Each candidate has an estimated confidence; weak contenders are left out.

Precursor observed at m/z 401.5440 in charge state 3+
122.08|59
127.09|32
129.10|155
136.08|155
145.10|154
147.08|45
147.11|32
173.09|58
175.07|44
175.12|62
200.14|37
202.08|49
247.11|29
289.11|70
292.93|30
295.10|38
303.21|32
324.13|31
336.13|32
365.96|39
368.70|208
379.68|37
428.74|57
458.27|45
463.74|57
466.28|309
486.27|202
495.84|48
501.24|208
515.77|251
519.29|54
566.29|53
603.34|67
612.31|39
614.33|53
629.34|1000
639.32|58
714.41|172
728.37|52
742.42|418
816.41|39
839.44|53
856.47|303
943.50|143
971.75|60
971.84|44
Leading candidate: ATSSNIYYRK
Conf.: 99%
Close rivals: none found
Mods: none
Molecular formula: C53H83N15O17
Error: +0.9 ppm
Intensity explained: 67%
Backbone bonds with an ion: 9 of 9
Protein: Uncharacterized protein (SS50377_10701, V6LZ74)
Species: Spironucleus salmonicida
Measured neutral mass: 1201.610 Da
Order not shown by the fragments: none
Interpreted peaks: 629.34 y4, 742.42 y5, 466.28 y3, 856.47 y6, 515.77 y8++, 129.10 y1-H2O, 136.08 imm Y, 145.10 a2, 943.50 y7, 289.11 internal SSN, 173.09 b2, 428.74 y6++, 463.74 y7-NH3++, 566.29 y9++, 839.44 y6-NH3, 202.08 internal SN, 147.08 internal SS-CO, 175.07 internal SS, 612.31 y4-NH3, 147.11 y1, 303.21 y2

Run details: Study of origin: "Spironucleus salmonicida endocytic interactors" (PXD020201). In terms of species, the sample is from Spironucleus salmonicida. Experimental condition: extract: native anti-HA co-immunoprecipitation eluate. Proteolysis: trypsin. Which instrument? Orbitrap Fusion Lumos.